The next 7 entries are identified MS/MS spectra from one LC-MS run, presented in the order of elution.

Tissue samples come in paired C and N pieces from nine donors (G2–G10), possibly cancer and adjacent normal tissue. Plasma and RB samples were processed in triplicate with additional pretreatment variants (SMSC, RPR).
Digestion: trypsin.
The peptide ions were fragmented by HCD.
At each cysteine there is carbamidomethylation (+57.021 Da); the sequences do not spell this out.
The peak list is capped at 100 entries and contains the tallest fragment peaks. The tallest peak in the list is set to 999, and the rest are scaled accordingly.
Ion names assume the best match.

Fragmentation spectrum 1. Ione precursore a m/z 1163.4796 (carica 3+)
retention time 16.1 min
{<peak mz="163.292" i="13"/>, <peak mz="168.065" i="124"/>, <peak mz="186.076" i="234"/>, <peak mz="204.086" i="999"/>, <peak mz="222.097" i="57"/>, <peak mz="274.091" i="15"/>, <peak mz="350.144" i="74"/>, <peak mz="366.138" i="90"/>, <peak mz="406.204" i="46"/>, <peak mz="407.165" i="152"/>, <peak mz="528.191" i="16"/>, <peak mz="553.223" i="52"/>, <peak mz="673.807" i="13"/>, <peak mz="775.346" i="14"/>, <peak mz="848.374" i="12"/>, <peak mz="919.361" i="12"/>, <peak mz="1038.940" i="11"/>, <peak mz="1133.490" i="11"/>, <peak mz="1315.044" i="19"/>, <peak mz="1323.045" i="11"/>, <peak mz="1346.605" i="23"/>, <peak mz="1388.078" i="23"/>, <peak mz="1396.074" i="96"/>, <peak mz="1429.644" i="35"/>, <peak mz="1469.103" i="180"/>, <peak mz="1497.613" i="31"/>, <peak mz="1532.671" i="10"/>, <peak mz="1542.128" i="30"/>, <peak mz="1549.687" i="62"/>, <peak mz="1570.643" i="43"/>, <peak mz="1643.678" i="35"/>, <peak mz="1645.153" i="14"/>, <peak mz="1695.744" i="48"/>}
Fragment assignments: y4 (406.204), y8 (919.361), y10 +TL (1133.490), ox HexNAc-2H2O (168.065), ox HexNAc-H2O (186.076), ox HexNAc (204.086), ox NeuAc-H2O (274.091), ox HexHexNAc (366.138), ox Hex2HexNAc (528.191), Y0++ (673.807), Y1++ (775.346), Y1+Fuc++ (848.374), Y4++ (1038.940), Y0 (1346.605), Y1 (1549.687), Y1+Fuc (1695.744)
What it could be:
1. NVTLHCTDGSSR plus an N-glycan near 2142 Da; its composition is open (prob. 0.90)
Precursor neutral mass: 3487.417 Da

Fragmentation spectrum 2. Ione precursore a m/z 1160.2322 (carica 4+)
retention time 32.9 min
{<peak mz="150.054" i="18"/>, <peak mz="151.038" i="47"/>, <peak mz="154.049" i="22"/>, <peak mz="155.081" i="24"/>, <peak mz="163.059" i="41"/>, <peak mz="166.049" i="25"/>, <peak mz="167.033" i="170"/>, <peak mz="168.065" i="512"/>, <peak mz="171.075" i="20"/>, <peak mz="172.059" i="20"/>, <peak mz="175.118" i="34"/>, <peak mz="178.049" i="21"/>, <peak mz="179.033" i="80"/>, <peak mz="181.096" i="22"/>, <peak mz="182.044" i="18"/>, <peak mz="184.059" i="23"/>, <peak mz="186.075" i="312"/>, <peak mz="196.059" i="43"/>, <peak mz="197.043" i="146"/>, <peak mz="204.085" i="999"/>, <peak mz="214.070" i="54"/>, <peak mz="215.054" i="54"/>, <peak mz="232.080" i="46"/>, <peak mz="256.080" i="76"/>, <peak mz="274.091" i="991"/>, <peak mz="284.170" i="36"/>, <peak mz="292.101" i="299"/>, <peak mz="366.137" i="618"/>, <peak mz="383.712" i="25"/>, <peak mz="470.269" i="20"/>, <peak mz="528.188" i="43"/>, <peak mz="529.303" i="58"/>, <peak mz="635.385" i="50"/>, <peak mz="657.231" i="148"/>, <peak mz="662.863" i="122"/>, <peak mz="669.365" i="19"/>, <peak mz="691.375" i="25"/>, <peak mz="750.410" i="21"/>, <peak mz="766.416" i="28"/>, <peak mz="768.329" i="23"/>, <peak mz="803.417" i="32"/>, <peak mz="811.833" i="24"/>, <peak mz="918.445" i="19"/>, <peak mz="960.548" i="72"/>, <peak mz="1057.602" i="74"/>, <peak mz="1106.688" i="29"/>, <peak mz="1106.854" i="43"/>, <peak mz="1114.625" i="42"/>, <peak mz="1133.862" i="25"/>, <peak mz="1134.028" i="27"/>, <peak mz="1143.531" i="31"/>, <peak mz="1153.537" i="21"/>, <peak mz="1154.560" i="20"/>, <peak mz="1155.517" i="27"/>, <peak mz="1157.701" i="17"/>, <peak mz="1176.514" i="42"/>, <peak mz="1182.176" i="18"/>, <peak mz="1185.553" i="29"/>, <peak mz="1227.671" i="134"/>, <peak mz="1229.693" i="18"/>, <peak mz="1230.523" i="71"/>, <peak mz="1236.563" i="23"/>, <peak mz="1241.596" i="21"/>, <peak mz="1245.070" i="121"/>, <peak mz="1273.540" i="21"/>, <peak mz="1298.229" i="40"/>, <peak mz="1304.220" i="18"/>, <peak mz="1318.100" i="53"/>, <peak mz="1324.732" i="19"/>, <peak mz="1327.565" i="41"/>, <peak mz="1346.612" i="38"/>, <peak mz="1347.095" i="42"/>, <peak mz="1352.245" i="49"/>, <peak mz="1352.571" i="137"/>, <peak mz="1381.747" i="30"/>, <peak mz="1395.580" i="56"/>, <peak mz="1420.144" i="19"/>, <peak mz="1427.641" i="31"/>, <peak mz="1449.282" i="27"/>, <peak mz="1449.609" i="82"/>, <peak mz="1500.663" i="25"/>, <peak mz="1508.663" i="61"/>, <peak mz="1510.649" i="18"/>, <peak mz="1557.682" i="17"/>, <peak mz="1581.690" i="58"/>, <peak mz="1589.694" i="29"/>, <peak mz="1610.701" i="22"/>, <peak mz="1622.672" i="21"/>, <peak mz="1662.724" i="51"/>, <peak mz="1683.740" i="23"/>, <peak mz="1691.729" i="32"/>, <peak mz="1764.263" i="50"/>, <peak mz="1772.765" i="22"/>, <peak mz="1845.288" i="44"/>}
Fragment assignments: y2 +HK (284.170), y4 +SV (470.269), y6 +WF (803.417), y7 +D (918.445), y9 +HV (1154.560), y10 +S (1241.596), ox HexNAc-2H2O (168.065), ox HexNAc-H2O (186.075), ox HexNAc (204.085), ox NeuAc-H2O (274.091), ox NeuAc (292.101), ox HexHexNAc (366.137), ox Hex2HexNAc (528.188), ox HexHexNAcNeuAc (657.231), Y0++ (1143.531), Y1++ (1245.070), Y1+Fuc++ (1318.100), Y2++ (1346.612), Y3++ (1427.641), Y4++ (1508.663), Y5++ (1589.694)
What it could be:
1. CGLSQSQGN[Glycan:HexNAc4Hex5Fuc1NeuAc2]LSHVDWFSVHK isolated at M+1 (prob. 0.90)
Modified residues: an N-glycan of composition HexNAc4Hex5Fuc1NeuAc2 on N9 | Chemical formula: C189H294N36O96S | Calculated mass: 4635.8951 Da | Intensity explained: 59% | Precursor neutral mass: 4636.900 Da (M+1 peak)

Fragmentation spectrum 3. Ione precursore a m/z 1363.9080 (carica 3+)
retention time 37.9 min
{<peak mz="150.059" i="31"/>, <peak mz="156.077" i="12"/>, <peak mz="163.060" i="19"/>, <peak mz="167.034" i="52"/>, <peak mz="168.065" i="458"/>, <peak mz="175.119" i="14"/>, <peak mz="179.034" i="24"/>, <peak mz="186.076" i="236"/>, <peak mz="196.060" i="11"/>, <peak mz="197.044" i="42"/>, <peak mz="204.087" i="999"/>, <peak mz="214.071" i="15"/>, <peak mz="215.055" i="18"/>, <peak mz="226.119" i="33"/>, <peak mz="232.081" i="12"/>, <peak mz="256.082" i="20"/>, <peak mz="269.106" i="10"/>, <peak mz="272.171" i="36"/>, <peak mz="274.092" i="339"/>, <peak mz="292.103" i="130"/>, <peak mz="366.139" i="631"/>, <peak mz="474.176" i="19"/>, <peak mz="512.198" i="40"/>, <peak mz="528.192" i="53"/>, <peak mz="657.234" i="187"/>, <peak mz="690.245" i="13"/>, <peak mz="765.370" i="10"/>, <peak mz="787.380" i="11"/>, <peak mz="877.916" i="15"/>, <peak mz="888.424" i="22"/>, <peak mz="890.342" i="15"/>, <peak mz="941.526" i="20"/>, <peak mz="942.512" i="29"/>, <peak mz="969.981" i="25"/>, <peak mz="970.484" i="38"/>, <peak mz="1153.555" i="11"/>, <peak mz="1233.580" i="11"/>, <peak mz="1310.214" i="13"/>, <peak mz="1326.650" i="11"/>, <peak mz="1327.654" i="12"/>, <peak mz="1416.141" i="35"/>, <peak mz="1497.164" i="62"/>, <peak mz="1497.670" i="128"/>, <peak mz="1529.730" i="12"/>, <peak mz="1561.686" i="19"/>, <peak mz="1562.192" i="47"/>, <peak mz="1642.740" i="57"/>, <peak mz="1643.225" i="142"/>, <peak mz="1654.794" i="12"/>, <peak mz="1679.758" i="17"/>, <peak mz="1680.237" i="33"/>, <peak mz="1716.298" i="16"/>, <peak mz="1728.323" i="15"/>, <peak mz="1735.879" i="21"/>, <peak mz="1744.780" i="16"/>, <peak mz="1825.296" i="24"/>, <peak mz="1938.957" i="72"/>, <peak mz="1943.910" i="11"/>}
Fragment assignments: y1 +H (156.077), y4 +GCT (474.176), y7 +SLL (787.380), y8 +T (888.424), y12 (1326.650), ox HexNAc-2H2O (168.065), ox HexNAc-H2O (186.076), ox HexNAc (204.087), ox HexHexNAc (366.139), ox Hex2HexNAc (528.192), Y1++ (969.981), Y4++ (1233.580), Y0 (1735.879), Y1 (1938.957), internal-PQ (226.119), Y1++ iso1 (970.484), y12 iso1 (1327.654)
What it could be:
1. ALPQPQNVTSLLGCTH, glycosylated (about 2353 Da of glycan, composition uncertain), taking the precursor as the M+1 isotope peak (prob. 0.90)
Precursor neutral mass: 4088.702 Da

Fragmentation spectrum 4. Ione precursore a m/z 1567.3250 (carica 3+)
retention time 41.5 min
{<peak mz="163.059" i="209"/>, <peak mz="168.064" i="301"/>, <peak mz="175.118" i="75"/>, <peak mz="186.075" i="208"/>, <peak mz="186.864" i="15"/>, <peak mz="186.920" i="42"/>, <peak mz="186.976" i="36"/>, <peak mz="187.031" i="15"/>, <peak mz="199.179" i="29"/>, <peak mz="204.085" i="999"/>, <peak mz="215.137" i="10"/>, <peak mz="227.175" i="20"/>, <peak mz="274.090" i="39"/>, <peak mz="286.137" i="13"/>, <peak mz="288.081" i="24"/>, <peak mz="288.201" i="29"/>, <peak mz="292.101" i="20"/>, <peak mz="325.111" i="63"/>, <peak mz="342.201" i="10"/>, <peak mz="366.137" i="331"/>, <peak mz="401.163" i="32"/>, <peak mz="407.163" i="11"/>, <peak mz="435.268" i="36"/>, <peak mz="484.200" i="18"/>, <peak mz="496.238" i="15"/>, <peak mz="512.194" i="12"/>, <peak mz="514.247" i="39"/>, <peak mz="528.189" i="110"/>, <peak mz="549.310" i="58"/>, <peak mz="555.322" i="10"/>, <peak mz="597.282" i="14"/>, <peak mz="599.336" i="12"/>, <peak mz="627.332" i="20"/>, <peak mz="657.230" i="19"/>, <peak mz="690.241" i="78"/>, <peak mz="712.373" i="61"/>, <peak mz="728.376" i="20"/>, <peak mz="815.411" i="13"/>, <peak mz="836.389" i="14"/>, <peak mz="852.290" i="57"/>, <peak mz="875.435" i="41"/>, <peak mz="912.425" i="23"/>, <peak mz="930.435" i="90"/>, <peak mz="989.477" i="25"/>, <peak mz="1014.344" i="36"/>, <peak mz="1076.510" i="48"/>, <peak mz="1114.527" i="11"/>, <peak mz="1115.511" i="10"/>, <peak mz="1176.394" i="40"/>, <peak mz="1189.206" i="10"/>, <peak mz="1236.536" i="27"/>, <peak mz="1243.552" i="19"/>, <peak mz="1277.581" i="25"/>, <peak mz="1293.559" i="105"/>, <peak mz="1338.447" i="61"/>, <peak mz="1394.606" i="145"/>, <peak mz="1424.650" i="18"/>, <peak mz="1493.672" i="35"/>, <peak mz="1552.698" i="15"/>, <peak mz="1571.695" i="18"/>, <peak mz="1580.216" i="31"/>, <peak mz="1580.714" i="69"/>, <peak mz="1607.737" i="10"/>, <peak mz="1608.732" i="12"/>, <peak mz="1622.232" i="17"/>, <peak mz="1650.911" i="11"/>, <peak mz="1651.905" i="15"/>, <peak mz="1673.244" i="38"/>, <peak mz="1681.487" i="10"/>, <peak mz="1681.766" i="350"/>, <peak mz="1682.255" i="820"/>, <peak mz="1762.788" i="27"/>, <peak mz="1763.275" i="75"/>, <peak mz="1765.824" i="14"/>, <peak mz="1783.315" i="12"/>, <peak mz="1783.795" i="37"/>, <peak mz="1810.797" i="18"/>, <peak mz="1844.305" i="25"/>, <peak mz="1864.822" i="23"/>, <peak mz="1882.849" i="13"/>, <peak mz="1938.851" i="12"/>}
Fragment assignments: y1 +R (175.118), y2 +L (288.201), y3 +F (435.268), y4 +N (549.310), y5 +Y (712.373), y6 +Y (875.435), y7 +N (989.477), y8 +S (1076.510), y9 +C (1236.536), y10 +G (1293.559), y11 +T (1394.606), y12 +V (1493.672), y15 +FQN (1882.849), b2 +LL (227.175), b3 +D (342.201), b5 +GD (514.247), b6 +L (627.332), b7 +T (728.376), b8 +S (815.411), b9 +D (930.435), b11 +PS (1114.527), b12 +Y (1277.581), b13 +F (1424.650), b14 +Q (1552.698), b16 +NV (1765.824), y15-H2O (1864.822), b5-H2O (496.238), b9-H2O (912.425), a2 (199.179), a6 (599.336), ox HexNAc-2H2O (168.064), ox HexNAc-H2O (186.075), ox HexNAc (204.085), ox HexHexNAc (366.137), ox Hex2HexNAc (528.189), Y2+++ (1189.206), Y0++ (1580.216), Y1++ (1681.766), internal-LT (215.137), internal-LDG (286.137), internal-DGD (288.081), internal-LDGD (401.163), Y0++ iso1 (1580.714), Y1++ iso1 (1682.255)
What it could be:
1. LLDGDLTSDPSYFQNVTGCSNYYNFLR, glycosylated (about 1541 Da of glycan, composition uncertain) (prob. 0.90)
Precursor neutral mass: 4698.953 Da

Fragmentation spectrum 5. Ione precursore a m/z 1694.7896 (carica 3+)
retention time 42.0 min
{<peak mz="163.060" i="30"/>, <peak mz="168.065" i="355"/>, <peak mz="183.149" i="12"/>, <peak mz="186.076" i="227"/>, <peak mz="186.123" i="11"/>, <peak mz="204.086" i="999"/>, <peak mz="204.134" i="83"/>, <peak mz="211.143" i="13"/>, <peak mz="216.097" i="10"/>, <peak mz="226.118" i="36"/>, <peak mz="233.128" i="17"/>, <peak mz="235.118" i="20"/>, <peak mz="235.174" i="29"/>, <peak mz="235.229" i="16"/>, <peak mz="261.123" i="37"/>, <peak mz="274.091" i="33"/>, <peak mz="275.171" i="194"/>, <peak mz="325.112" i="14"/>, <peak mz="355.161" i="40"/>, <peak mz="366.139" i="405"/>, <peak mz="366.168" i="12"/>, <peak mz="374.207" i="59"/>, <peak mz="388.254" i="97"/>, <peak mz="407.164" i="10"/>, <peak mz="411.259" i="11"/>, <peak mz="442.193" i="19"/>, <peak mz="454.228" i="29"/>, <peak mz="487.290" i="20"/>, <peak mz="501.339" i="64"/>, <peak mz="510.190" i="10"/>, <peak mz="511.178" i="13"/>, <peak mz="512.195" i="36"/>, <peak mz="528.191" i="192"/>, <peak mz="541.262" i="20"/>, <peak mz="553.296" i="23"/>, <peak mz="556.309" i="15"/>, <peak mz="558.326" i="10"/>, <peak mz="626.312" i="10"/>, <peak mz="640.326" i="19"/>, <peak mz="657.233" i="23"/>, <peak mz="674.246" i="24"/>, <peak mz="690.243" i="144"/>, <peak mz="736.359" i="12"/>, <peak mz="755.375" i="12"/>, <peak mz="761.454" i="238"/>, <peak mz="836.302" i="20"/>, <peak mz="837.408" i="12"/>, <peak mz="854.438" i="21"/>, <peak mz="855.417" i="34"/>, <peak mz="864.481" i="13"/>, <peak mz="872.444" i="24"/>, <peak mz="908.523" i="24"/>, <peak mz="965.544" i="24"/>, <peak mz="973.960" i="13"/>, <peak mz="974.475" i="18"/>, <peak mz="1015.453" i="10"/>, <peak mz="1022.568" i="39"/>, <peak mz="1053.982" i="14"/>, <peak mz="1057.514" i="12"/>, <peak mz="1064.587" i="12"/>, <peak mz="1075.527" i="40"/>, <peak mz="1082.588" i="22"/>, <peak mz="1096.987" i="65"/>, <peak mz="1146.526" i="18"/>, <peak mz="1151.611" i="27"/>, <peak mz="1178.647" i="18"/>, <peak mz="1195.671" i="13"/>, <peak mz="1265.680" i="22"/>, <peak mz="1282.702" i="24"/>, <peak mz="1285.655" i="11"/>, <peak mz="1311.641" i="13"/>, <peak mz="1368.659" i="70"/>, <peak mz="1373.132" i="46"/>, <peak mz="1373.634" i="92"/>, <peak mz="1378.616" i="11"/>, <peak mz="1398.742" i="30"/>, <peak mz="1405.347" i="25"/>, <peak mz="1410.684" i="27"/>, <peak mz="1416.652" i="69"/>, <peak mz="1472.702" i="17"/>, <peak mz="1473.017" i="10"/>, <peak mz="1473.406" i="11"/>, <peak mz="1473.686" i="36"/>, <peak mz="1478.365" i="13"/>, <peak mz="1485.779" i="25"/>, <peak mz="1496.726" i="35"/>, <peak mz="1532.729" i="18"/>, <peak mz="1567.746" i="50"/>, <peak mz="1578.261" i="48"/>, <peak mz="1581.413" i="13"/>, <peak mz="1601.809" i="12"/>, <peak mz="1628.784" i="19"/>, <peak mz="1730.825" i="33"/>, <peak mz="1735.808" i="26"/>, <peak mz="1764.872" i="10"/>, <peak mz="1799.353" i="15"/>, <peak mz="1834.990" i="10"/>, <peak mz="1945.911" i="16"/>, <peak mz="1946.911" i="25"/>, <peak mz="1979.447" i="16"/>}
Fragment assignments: y2 +GK (204.134), y3 +A (275.171), y4 +I (388.254), y5 +L (501.339), y7 +PY (761.454), y8 +F (908.523), y9 +G (965.544), y10 +G (1022.568), y11 +E (1151.611), y12 +C (1311.641), y13 +G (1368.659), y14 +Q (1496.726), y15 +A (1567.746), y16 +Y (1730.825), y18 +SQ (1945.911), y20++ +SC (1096.987), y21++ +V (1146.526), y25++ (1373.132), y26++ +S (1416.652), y29++ +PIL (1578.261), y30++ +T (1628.784), b5 (556.309), b8 +SQT (872.444), b10 +PI (1082.588), b11 +L (1195.671), b12 +S (1282.702), b17 (1834.990), y2-H2O (186.123), b6-NH3 (626.312), b8-H2O (854.438), b8-NH3 (855.417), b11-NH3 (1178.647), b12-NH3 (1265.680), ox HexNAc-2H2O (168.065), ox HexNAc-H2O (186.076), ox HexNAc (204.086), ox HexHexNAc (366.139), ox Hex2HexNAc (528.191), Y1+++ (1410.684), Y2+++ (1478.365), internal-PI-CO (183.149), internal-PI (211.143), internal-TN (216.097), internal-PQ (226.118), internal-PY-CO (233.128), internal-PY (261.123), internal-PQE (355.161), internal-PYL (374.207), internal-PILS (411.259), internal-SPQE (442.193), internal-PQEV (454.228), internal-PYLI (487.290), internal-PQEVV (553.296), internal-PYLIA (558.326), internal-PQEVVS (640.326), y25++ iso1 (1373.634), y18 iso1 (1946.911)
What it could be:
1. ILTNNSQTPILSPQEVVSCSQYAQGCEGGFPYLIAGK with an N-glycan of about 1054 Da, composition not settled, taking the precursor as the M+1 isotope peak (prob. 0.90)
Precursor neutral mass: 5081.347 Da

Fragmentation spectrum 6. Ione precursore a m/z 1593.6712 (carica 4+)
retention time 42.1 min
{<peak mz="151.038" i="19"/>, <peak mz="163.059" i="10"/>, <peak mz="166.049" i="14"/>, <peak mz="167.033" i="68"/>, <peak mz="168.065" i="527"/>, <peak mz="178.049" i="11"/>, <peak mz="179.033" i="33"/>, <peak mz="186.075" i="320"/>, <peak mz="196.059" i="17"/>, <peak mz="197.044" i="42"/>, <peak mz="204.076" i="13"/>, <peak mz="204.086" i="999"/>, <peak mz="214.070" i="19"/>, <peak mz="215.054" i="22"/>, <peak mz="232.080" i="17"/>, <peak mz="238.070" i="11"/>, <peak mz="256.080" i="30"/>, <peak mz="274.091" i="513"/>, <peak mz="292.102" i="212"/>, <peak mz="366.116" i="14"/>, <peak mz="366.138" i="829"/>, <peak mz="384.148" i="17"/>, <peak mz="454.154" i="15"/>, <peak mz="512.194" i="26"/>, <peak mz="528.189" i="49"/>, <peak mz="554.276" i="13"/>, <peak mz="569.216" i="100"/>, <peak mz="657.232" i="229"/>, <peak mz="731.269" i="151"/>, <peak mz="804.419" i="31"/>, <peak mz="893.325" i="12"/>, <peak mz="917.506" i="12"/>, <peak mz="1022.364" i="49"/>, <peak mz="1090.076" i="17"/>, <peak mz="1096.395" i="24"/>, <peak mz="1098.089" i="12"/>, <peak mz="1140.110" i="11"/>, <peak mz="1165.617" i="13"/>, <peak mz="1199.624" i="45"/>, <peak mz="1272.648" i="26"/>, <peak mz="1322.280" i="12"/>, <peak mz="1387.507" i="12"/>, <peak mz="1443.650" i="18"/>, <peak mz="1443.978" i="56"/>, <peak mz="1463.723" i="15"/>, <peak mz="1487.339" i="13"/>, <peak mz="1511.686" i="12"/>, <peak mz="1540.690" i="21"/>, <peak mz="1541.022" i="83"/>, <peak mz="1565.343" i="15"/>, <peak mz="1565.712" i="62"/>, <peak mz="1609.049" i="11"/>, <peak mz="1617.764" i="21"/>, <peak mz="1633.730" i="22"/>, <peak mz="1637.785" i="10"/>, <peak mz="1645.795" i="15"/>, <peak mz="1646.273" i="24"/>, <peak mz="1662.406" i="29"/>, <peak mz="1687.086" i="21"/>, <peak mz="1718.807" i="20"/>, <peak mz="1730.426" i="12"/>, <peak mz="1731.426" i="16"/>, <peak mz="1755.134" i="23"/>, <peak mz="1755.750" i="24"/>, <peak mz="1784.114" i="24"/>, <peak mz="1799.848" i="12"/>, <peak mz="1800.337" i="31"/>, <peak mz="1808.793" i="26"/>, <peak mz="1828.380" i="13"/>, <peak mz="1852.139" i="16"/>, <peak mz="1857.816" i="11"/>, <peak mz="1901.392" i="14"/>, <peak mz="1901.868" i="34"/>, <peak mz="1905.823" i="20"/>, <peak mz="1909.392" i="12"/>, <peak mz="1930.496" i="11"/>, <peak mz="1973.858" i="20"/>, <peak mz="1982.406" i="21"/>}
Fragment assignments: y4 (554.276), y6 +HL (804.419), y7 +I (917.506), y9 +TF (1165.617), ox HexNAc-2H2O (168.065), ox HexNAc-H2O (186.075), ox HexNAc (204.086), ox NeuAc-H2O (274.091), ox NeuAc (292.102), ox HexHexNAc (366.138), ox HexHexNAcFuc (512.194), ox Hex2HexNAc (528.189), ox HexHexNAcNeuAc (657.232), Y0++ (1098.089), Y1++ (1199.624), Y1+Fuc++ (1272.648)
What it could be:
1. LGSFEGLVNLTFIHLQHNR with an N-glycan of about 4174 Da, composition not settled, taking the precursor as the M+2 isotope peak (prob. 0.90)
Precursor neutral mass: 6370.656 Da

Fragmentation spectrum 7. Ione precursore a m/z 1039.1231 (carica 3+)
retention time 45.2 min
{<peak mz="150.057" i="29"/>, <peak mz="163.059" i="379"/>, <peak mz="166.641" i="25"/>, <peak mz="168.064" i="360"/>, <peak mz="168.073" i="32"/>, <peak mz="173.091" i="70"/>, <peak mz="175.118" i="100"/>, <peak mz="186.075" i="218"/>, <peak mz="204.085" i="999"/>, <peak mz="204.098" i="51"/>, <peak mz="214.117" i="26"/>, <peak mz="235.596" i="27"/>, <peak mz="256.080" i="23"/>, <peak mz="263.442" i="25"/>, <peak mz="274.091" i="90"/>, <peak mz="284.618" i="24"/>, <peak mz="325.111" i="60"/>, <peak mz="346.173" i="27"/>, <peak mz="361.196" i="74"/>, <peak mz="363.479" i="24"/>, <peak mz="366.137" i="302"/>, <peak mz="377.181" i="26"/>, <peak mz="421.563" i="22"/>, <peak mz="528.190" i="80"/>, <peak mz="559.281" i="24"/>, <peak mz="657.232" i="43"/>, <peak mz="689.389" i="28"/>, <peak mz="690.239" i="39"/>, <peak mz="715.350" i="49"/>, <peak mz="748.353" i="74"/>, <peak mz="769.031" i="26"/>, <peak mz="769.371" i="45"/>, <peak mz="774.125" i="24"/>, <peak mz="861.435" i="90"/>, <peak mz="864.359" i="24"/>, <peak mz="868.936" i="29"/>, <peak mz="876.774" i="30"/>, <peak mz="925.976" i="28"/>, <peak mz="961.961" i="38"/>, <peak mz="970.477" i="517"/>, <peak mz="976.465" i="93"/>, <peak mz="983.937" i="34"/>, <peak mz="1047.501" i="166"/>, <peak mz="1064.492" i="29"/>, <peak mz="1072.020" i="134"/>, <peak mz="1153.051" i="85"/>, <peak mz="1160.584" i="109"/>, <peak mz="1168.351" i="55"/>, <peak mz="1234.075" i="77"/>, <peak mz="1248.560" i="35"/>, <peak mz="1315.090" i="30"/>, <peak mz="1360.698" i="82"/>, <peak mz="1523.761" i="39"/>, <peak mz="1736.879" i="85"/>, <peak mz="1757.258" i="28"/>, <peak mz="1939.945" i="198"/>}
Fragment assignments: y1 +R (175.118), y2 +W (361.196), y5 +CNL (748.353), y6 +I (861.435), y7 +D (976.465), y8 +A (1047.501), y9 +L (1160.584), y11 +SL (1360.698), y12 +Y (1523.761), b2 +VN (214.117), b3 +Y (377.181), b5-H2O (559.281), ox HexNAc-2H2O (168.064), ox HexNAc-H2O (186.075), ox HexNAc (204.085), ox HexHexNAc (366.137), ox Hex2HexNAc (528.190), Y3+++ (769.031), Y0++ (868.936), Y1++ (970.477), Y2++ (1072.020), Y3++ (1153.051), Y4++ (1234.075), Y5++ (1315.090), Y0 (1736.879), Y1 (1939.945), Y3+++ iso1 (769.371)
What it could be:
1. VN[Glycan:HexNAc2Hex6]YSLLADICNLWR (prob. 0.90)
Modified residues: an N-glycan of composition HexNAc2Hex6 on N2 | Chemical formula: C130H207N23O62S | Calculated mass: 3114.3473 Da | Intensity explained: 75% | Precursor neutral mass: 3114.347 Da